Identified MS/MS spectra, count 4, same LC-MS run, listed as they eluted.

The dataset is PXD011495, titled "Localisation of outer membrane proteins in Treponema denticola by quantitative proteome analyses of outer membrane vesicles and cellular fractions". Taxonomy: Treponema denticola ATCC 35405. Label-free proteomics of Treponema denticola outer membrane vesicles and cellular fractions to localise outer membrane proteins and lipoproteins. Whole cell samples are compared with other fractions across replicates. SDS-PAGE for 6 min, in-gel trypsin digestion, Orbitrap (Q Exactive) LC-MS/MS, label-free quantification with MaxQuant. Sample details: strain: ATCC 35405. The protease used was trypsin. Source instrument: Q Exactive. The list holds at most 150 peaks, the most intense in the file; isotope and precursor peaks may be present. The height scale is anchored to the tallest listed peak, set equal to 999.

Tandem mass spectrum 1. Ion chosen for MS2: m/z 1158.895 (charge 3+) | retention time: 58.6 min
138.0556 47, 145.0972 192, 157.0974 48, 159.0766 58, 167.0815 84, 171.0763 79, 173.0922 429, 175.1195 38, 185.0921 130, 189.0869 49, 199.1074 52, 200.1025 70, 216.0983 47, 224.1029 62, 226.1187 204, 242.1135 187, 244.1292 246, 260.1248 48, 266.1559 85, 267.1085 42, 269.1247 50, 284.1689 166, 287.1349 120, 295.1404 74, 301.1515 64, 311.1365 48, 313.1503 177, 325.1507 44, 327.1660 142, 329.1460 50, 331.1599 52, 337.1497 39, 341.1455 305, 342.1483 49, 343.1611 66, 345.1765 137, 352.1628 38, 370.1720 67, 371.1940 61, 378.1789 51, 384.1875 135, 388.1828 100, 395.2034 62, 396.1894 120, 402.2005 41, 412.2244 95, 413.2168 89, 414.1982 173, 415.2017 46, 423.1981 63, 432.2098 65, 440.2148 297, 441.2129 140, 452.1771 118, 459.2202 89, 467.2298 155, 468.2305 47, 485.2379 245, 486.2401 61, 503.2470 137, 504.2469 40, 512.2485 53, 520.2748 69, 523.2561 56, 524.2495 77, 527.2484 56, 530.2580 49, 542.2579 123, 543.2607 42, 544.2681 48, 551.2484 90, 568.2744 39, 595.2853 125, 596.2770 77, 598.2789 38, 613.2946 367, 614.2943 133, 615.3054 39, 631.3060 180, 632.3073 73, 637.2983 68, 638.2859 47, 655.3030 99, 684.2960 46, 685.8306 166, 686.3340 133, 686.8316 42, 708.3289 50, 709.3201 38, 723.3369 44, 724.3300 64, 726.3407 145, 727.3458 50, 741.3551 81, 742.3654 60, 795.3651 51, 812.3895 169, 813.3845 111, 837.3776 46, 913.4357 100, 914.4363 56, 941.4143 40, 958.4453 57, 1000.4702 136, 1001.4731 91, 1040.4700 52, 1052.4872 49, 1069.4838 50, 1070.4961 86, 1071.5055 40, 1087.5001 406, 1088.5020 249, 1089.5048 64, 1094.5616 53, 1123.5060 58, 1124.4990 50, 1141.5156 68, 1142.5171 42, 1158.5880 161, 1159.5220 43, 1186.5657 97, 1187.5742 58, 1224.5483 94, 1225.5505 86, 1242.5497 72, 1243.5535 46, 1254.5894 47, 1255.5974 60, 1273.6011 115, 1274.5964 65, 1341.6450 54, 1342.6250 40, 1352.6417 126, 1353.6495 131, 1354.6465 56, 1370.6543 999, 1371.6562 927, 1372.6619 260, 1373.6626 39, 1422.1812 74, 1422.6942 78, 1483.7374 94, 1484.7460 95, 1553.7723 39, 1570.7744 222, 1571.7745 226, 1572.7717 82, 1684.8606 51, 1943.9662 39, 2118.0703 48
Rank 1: TAATSAQPQDVSQASSGTTISLPSVSSTAQAEEHK with an M+2 precursor - probable, 85%; TAATSAQPQDVSQ[+0.9840]ASSGTTISLPSVSSTAQAEEHK with an M+1 precursor - unlikely, 10%
A deamidated peptide is hard to tell from a heavier isotope of the unmodified one.
Molecular formula: C142H234N42O59
Source protein: ATP-dependent protease ATPase subunit HslU (hslU, Q73NE3)
Protein positions: 148-182
Order not fixed by the main ion series: T1-A2, P8-I20, H34-K35
Fragment matches, taking the likeliest candidate: a2 145.10 | int. PS-CO 157.10 | int. SA 159.08 | int. PS-H2O 167.08 | int. TS-H2O 171.08 | b2 173.09 | int. PS 185.09 | int. TS 189.09 | int. AQ 200.10 | int. SQ 216.10 | b3-H2O 226.12 | int. ATS-H2O 242.11 | b3 244.13 | int. ATS 260.12 | int. EH 267.11 | int. SAQ-H2O 269.12 | y2 284.17 | int. SAQ 287.13 | int. TAQ 301.15 | int. QAE-H2O 311.14 | b4-H2O 327.17 | int. QAE 329.15 | int. AATS 331.16 | int. PQD 341.15 | int. PQD 13C 342.15 | int. QDV 343.16 | b4 345.18 | int. PSVS 371.19 | int. SAQP 384.19 | int. TSAQ 388.18 | y3-H2O 395.20 | y3-NH3 396.19 | y3 413.22 | b5-H2O 414.20 | b5-H2O 13C 415.20 | b5 432.21 | int. PQDV 440.21 | b6-H2O 485.24 | b6-H2O 13C 486.24 | b6 503.25 | b6 13C 504.25 | y4-H2O 524.25 | int. PQDVS 527.25 | y4 542.26 | y4 13C 543.26 | y4 13C2 544.27 | y5-H2O 595.29 | y5 613.29 | y5 13C 614.29 | b7 631.31 | b7 13C 632.31 | y12 2+ 637.30 | int. PQDVSQ 655.30 | y13 2+ 685.83 | y13 2+ 13C 686.33 | y13 2+ 13C2 686.83 | y6-H2O 723.34 | y6-NH3 724.33 | y6 741.36 | y6 13C 742.37 | y7-NH3 795.37 | y7 812.39 | y8 913.44 | y8 13C 914.44 | y9 1000.47 | y9 13C 1001.47 | y10-H2O 1069.48 | y10-H2O 13C 1070.50 | y10-H2O 13C2 1071.51 | y10 1087.50 | y10 13C 1088.50 | y10 13C2 1089.50 | y11 1186.57 | y11 13C 1187.57 | y12-H2O 1255.60 | y12 1273.60 | y12 13C 1274.60 | y13-H2O 1352.64 | y13-H2O 13C 1353.65 | y13-H2O 13C2 1354.65 | y13 1370.65 | y13 13C 1371.66 | y13 13C2 1372.66 | y13 13C3 1373.66 | y14 1483.74 | y14 13C 1484.75 | y15 1570.77 | y15 13C 1571.77 | y15 13C2 1572.77

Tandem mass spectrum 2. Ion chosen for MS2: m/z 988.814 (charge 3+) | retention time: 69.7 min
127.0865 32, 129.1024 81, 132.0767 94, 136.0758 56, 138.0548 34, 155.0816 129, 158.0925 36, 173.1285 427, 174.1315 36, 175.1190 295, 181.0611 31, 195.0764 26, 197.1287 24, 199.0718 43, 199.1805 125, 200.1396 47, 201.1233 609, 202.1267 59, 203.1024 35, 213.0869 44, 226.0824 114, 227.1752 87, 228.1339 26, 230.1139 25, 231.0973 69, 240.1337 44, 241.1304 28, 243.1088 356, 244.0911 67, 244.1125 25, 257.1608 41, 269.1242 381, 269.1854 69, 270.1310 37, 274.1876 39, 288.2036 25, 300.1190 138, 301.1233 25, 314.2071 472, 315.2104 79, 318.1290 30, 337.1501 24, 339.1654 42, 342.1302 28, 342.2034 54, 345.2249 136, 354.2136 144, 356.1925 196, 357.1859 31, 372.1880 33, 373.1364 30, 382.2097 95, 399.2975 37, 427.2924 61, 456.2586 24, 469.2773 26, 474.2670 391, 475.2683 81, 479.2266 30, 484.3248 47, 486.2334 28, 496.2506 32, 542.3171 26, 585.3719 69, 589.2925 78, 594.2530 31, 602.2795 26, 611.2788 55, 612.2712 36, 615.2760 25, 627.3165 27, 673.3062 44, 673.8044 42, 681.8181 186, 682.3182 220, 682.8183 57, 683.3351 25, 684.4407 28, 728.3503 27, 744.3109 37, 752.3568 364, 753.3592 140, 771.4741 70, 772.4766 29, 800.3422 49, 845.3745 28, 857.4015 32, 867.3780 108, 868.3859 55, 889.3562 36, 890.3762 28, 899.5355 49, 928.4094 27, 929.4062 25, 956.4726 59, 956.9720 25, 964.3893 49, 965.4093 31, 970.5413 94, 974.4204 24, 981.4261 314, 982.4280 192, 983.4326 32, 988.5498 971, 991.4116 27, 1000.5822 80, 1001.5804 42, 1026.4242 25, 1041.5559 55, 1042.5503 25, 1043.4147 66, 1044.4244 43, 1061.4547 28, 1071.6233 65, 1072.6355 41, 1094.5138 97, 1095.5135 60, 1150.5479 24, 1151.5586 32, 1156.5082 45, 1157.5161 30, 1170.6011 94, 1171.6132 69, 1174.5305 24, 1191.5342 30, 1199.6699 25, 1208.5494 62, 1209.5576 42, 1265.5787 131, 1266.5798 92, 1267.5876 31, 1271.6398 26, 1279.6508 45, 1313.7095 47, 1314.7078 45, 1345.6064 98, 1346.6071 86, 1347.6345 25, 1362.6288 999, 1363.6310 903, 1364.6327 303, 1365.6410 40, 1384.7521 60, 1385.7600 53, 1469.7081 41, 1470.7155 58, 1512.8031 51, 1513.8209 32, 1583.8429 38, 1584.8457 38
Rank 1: SLLIDQKNEETESIPGNINDYDEAVR with an M+2 precursor - confident, 99%
Molecular formula: C125H200N34O49
Source protein: Tetratricopeptide repeat protein (TDE_1372, Q73MY4)
Protein positions: 269-294
Order not fixed by the main ion series: S1-L2, Q6-E9, E12-I14
Fragment matches: int. PG-CO 127.09 | imm. Y 136.08 | int. PG 155.08 | y1-NH3 158.09 | a2 173.13 | a2 13C 174.13 | y1 175.12 | int. LL-CO 199.18 | int. NI-CO 200.14 | b2 201.12 | b2 13C 202.13 | int. ET-CO 203.10 | int. ET-H2O 213.09 | int. LL 227.18 | int. NI 228.13 | int. ET 231.10 | int. DQ 244.09 | y2-NH3 257.16 | int. PGN 269.12 | y2 274.19 | int. TES-H2O 300.12 | int. TES-H2O 13C 301.12 | b3 314.21 | b3 13C 315.21 | int. TES 318.13 | int. LID 342.20 | y3 345.22 | int. DQK 372.19 | int. NEE 373.14 | int. IPGN 382.21 | a4 399.30 | b4 427.29 | y4-H2O 456.26 | y4 474.27 | y4 13C 475.27 | int. DQKN 486.23 | int. PGNIN 496.25 | b5 542.32 | y5 589.29 | int. PGNIND 611.28 | b11-H2O 2+ 627.32 | y12-NH3 2+ 673.31 | y12-NH3 2+ 13C 673.80 | y12 2+ 681.82 | y12 2+ 13C 682.32 | y12 2+ 13C2 682.82 | y6 752.36 | y6 13C 753.36 | y7 867.38 | y7 13C 868.39 | y8 981.43 | y8 13C 982.43 | y8 13C2 983.43 | b9 1041.56 | b9 13C 1042.55 | y9 1094.51 | y9 13C 1095.51 | b10 1170.60 | b10 13C 1171.61 | y10-NH3 1191.53 | y10 1208.55 | y10 13C 1209.56 | y11 1265.58 | y11 13C 1266.58 | y11 13C2 1267.59 | b11 1271.64 | y12-NH3 1345.61 | y12-NH3 13C 1346.61 | y12 1362.63 | y12 13C 1363.63 | y12 13C2 1364.63 | y12 13C3 1365.64 | b13-H2O 1469.71 | b13-H2O 13C 1470.72

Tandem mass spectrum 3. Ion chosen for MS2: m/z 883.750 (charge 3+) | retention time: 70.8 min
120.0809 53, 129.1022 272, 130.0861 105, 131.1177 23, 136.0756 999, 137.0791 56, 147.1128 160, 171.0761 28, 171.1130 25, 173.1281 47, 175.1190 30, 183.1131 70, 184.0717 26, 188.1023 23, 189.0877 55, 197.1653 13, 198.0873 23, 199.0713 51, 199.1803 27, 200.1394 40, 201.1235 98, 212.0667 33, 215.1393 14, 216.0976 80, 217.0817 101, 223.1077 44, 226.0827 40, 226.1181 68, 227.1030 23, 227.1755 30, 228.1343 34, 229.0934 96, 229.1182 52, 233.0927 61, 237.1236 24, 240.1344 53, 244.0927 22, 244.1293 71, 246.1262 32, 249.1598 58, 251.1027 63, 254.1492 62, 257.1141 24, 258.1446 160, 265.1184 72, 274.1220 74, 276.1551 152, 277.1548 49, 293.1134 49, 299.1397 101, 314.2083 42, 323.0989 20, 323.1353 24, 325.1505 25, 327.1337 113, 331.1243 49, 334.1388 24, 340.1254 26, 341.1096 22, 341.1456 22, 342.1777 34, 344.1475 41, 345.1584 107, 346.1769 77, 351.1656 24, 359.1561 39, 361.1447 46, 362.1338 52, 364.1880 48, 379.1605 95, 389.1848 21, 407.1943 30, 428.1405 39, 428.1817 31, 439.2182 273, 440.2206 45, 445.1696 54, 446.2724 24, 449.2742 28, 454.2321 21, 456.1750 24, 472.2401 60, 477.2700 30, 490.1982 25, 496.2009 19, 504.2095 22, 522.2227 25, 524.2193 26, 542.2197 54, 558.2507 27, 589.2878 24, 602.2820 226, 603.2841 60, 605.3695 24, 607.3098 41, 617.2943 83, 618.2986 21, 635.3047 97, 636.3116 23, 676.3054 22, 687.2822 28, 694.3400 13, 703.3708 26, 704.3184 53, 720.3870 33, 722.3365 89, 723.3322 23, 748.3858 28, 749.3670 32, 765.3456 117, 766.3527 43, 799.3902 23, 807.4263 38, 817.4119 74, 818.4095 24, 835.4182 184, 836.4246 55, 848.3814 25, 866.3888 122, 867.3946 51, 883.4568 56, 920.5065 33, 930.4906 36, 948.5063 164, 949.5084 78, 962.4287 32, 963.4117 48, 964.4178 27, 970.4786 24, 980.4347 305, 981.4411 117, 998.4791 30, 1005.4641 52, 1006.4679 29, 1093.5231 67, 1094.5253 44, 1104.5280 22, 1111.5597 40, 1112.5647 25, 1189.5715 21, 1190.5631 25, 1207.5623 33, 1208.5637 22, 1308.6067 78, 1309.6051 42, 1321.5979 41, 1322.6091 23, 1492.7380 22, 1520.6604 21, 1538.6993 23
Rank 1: LDDKYSLLYSENNINTYYYEK with an M+1 precursor - confident, 98%
Molecular formula: C121H174N26O41
Source protein: TIR domain-containing protein (TDE_1618, Q73M91)
Protein positions: 114-134
Order not fixed by the main ion series: L1-D2, S10-E11
Fragment matches: y1-H2O 129.10 | y1-NH3 130.09 | imm. Y 136.08 | imm. Y 13C 137.08 | y1 147.11 | int. NT-CO 188.10 | int. SE-CO 189.09 | int. NT-H2O 198.09 | int. SE-H2O 199.07 | int. LL-CO 199.18 | int. NI-CO 200.14 | a2 201.12 | int. NT 216.10 | int. SE 217.08 | int. YS-CO 223.11 | int. EN-H2O 226.08 | int. LL 227.18 | int. NI 228.13 | int. NN 229.09 | b2 229.12 | int. YS-H2O 233.09 | int. TY-CO 237.12 | int. EN 244.09 | int. DK 244.13 | int. LY-CO 249.16 | int. YS 251.10 | y2-H2O 258.14 | int. TY 265.12 | y2 276.16 | int. LY 277.15 | int. YE 293.11 | int. YY-CO 299.14 | int. SLL 314.21 | int. YY 327.13 | int. SEN 331.12 | int. NNI 342.18 | b3 344.15 | int. YSL-H2O 346.18 | int. DDK 359.16 | int. YSL 364.19 | int. NTY 379.16 | int. DKY 407.19 | int. TYY 428.18 | y3 439.22 | y3 13C 440.22 | int. SENN 445.17 | b4-H2O 454.23 | int. YYE 456.18 | b4 472.24 | int. YSLL 477.27 | int. YYY 490.20 | int. DDKY 522.22 | y4 602.28 | y4 13C 603.28 | a5 607.31 | b5-H2O 617.29 | b5-H2O 13C 618.30 | b5 635.30 | b5 13C 636.31 | a6 694.34 | b6-H2O 704.32 | b6 722.34 | y5 765.35 | y5 13C 766.35 | a7 807.43 | b7-H2O 817.41 | b7-H2O 13C 818.41 | b7 835.42 | b7 13C 836.42 | y6-H2O 848.38 | y6 866.39 | y6 13C 867.39 | a8 920.51 | b8-H2O 930.49 | b8 948.51 | b8 13C 949.51 | y7-H2O 962.43 | y7-NH3 963.41 | y7-NH3 13C 964.42 | y7 980.43 | y7 13C 981.44 | y16-H2O 2+ 998.48 | y8 1093.52 | y8 13C 1094.53 | b9 1111.56 | b9 13C 1112.56 | y9 1207.56 | y9 13C 1208.56 | y10 1321.60 | y10 13C 1322.61 | y12-NH3 1520.66 | b13-NH3 1538.70

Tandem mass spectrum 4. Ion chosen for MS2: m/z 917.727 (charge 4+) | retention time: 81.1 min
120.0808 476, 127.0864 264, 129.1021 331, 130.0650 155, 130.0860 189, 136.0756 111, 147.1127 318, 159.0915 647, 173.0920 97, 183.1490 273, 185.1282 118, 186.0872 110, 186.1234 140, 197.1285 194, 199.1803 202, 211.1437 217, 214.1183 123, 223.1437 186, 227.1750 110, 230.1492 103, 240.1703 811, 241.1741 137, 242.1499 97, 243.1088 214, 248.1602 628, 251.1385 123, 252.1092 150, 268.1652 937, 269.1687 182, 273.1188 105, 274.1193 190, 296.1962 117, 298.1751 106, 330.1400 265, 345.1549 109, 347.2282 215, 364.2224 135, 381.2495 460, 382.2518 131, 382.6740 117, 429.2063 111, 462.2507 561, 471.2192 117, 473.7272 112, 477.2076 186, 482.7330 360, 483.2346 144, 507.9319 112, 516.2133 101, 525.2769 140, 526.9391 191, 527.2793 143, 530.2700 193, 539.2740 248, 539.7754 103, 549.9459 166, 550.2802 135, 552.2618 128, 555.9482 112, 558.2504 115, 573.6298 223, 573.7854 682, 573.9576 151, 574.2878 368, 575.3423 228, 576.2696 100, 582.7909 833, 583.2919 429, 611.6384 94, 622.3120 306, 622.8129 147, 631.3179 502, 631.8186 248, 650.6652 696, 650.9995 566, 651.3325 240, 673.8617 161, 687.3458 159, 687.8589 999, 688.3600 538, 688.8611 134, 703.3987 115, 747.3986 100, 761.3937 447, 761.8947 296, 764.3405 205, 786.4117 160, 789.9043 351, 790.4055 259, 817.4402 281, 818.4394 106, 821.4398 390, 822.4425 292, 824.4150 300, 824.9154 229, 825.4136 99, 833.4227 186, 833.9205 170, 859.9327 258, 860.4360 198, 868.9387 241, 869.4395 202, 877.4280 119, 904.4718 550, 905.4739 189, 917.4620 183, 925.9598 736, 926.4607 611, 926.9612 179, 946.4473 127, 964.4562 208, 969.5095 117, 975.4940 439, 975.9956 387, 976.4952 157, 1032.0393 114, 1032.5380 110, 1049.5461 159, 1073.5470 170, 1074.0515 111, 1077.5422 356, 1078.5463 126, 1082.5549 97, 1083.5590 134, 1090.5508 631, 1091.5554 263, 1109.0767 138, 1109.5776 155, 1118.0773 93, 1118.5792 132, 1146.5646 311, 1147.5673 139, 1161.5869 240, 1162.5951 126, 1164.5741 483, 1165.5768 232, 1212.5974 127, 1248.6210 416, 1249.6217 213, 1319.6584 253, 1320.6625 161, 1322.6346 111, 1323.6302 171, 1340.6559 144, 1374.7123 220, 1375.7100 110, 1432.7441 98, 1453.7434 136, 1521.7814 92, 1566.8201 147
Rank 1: GGHGSRPDLSISPIFGSANVLTALASAWSNQIDVTK with an M+1 precursor - confident, 99%
Molecular formula: C161H256N46O52
Source protein: Peptidase, M20/M25/M40 family (TDE_0816, Q73PI3)
Protein positions: 200-235
Order not fixed by the main ion series: G1-H3, G4-R6, P7-D8
Fragment matches: imm. F 120.08 | y1-H2O 129.10 | y1-NH3 130.09 | y1 147.11 | imm. W 159.09 | int. TA 173.09 | int. PI-CO 183.15 | int. AL 185.13 | int. AN 186.09 | int. NV-CO 186.12 | int. PI 211.14 | int. NV 214.12 | y2-H2O 230.15 | int. QI 242.15 | int. NQ 243.11 | y2 248.16 | b3 252.11 | int. SAN 273.12 | int. WS 274.12 | int. ISP 298.18 | int. SNQ 330.14 | int. SAW 345.15 | y3 347.23 | b8 2+ 382.67 | y4 462.25 | int. NQID 471.22 | b10-H2O 2+ 473.73 | b10 2+ 482.73 | b10 2+ 13C 483.23 | b15 3+ 507.93 | b16 3+ 526.94 | b11-H2O 2+ 530.27 | b11 2+ 539.27 | b11 2+ 13C 539.78 | b6 552.26 | b17 3+ 555.95 | b12-H2O 2+ 573.79 | b12-H2O 2+ 13C 574.29 | y5 575.34 | b12 2+ 582.79 | b12 2+ 13C 583.29 | b13-H2O 2+ 622.31 | b13-H2O 2+ 13C 622.81 | b13 2+ 631.32 | b13 2+ 13C 631.82 | b20 3+ 650.67 | b20 3+ 13C 651.00 | b20 3+ 13C2 651.33 | b14 2+ 687.86 | b14 2+ 13C 688.36 | b14 2+ 13C2 688.86 | y6 703.40 | b15 2+ 761.39 | b15 2+ 13C 761.89 | b8 764.34 | b16 2+ 789.90 | b16 2+ 13C 790.41 | y7 817.44 | y7 13C 818.44 | b17-H2O 2+ 824.42 | b17-H2O 2+ 13C 824.92 | b17-H2O 2+ 13C2 825.41 | b17 2+ 833.42 | b17 2+ 13C 833.92 | b18-H2O 2+ 859.93 | b18-H2O 2+ 13C 860.44 | b18 2+ 868.94 | b18 2+ 13C 869.44 | b9 877.43 | y8 904.47 | y8 13C 905.47 | b19 2+ 925.96 | b19 2+ 13C 926.46 | b19 2+ 13C2 926.96 | b10-H2O 946.45 | b10 964.46 | b20 2+ 975.49 | b20 2+ 13C 976.00 | b20 2+ 13C2 976.50 | b21 2+ 1032.04 | b21 2+ 13C 1032.54 | a11 1049.55 | b11 1077.54 | b11 13C 1078.55 | b22 2+ 1082.55 | y9 1090.55 | y9 13C 1091.56 | b23-H2O 2+ 1109.08 | b23-H2O 2+ 13C 1109.58 | b23 2+ 1118.08 | b23 2+ 13C 1118.58 | b12-H2O 1146.56 | b12-H2O 13C 1147.57 | y10 1161.59 | y10 13C 1162.60 | b12 1164.57 | b12 13C 1165.58 | y11 1248.62 | y11 13C 1249.62 | y12 1319.66 | y12 13C 1320.66 | b14 1374.71 | b14 13C 1375.71 | y13 1432.74 | b15 1521.78